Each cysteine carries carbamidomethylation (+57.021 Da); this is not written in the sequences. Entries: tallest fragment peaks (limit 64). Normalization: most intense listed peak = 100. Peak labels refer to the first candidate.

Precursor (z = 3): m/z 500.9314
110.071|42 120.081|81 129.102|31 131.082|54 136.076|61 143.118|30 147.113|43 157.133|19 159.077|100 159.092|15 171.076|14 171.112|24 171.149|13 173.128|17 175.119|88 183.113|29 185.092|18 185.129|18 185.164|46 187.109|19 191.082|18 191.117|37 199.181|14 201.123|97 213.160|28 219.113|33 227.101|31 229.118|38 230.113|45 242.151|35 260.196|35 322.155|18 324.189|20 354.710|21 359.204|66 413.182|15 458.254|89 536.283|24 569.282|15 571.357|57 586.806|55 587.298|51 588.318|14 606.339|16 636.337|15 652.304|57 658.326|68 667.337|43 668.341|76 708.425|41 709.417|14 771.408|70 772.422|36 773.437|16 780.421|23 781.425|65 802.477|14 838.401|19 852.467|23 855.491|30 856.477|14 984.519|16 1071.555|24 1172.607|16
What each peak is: 110.071: imm H | 120.081: imm F | 131.082: a2 | 159.077: b2 | 175.119: y1 | 230.113: b3 | 242.151: AAV internal | 354.710: y6²⁺ | 359.204: y3 | 536.283: y9²⁺ | 571.357: y5 | 586.806: y10²⁺ | 636.337: y11²⁺ | 855.491: y7 | 984.519: y8 | 1071.555: y9 | 1172.607: y10
ID: SAAVTSEFHLVPSR
P(correct): 99%
Modifications: none
Error: -0.6 ppm
Cleavages seen: 10 of 13
From protein: Nectin-4 (NECTIN4, Q5E9Z9)
Location: 201-214
Protein's organism: Bos taurus
Order not fixed by the main ion series: S1-A2, L10-V11, P12-S13

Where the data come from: Biological source: Bos taurus. Experimental condition: strain: Holstein; material: rumen epithelium. Proteins were cut into peptides with trypsin. Mass spectrometer Q Exactive HF, fragmentation HCD.